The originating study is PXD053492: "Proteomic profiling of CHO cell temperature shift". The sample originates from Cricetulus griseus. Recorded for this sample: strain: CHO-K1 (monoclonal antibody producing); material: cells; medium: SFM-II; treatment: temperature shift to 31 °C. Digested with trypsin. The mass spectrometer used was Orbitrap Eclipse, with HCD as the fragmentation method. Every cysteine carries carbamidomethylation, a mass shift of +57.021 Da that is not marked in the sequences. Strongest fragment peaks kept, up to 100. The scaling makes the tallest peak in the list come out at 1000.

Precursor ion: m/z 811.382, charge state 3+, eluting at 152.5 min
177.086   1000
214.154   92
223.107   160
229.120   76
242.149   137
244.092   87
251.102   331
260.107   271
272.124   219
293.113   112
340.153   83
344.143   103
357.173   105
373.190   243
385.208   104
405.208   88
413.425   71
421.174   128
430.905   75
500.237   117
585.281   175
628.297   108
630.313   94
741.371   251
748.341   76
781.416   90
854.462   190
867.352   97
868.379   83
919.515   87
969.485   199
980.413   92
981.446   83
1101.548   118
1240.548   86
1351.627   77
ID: GVDLDQLLDMSYEQLMQLYSA, 90%
Chemical formula: C106H166N24O37S2; Calculated mass: 2431.1287 Da; Matched intensity: 73%; Backbone bonds with an ion: 9 of 20; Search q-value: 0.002; Observed mass: 2431.124 Da
Ion assignments:
mz,ion
177.086,y2
340.153,y3
272.124,b3
385.208,b4
500.237,b5
628.297,b6
741.371,b7
854.462,b8
969.485,b9
214.154,internal QL-CO
223.107,internal SY-CO
229.120,internal DL
242.149,internal QL
244.092,internal DQ
251.102,internal SY
260.107,internal MQ
293.113,internal YE
344.143,internal DLD
373.190,internal QLM
421.174,internal YEQ